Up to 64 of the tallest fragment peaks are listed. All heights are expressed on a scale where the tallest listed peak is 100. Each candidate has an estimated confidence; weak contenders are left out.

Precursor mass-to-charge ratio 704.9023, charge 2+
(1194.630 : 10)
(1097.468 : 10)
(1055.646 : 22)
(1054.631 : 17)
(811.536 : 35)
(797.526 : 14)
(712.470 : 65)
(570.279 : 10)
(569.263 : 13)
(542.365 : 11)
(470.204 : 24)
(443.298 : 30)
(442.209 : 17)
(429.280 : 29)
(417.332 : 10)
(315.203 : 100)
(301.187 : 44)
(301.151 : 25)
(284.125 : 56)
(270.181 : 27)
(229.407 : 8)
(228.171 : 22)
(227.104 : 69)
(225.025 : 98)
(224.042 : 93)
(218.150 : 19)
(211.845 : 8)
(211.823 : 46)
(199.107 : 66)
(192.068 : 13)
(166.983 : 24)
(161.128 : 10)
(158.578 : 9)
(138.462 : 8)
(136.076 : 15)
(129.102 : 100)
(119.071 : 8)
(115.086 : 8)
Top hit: not identified
Observed mass: 1407.790 Da

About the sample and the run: Material from Bacillus subtilis subsp. subtilis str. 168 was analysed. Conditions of this sample: strain: 168. The protein sample was treated with trypsin for digestion. Spectra from Q Exactive.